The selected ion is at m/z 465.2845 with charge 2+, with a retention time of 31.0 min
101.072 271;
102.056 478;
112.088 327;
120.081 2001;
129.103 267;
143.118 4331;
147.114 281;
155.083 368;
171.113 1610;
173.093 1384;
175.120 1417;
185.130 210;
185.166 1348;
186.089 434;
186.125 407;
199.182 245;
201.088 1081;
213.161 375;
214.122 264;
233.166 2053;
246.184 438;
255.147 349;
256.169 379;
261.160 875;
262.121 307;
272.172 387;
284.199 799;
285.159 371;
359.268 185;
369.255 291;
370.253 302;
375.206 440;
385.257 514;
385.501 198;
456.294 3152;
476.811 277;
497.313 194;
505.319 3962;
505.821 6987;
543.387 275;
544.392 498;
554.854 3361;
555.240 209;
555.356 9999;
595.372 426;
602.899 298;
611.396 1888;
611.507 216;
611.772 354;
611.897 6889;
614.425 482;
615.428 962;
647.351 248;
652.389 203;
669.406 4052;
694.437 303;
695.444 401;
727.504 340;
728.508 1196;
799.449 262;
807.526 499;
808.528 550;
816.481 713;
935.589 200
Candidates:
1. LFNVALPR (confident)
Mods: none; Theoretical neutral mass: 928.5494 Da; Explained intensity: 38%; Bond coverage: 7 of 7; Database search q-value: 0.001; Measured neutral mass: 928.554 Da; Order not fixed by the main ion series: none
Fragment ions:
y1	175.120
y2	272.172
y3	385.257
y4	456.294
y5	555.356
y6	669.406
y7	816.481
b2	261.160
b3	375.206
y2-17	255.147
y6-17	652.389
y7-17	799.449
a2	233.166
internal VAL	284.199
internal NVA	285.159
immonium R-17	112.088
immonium F	120.081

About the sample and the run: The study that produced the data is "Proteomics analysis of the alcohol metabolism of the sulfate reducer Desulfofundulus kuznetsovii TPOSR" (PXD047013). Source species: Desulfofundulus sp. TPOSR. Sample conditions: strain: TPOSR (DSM 110707); genome: GCF_011393055.1; material: cells; treatment: lactate (20 mM) as electron donor; time: mid-exponential phase. Enzyme used for proteolysis: trypsin. Mass spectrometer: Orbitrap Exploris 480. Fragmentation method: HCD.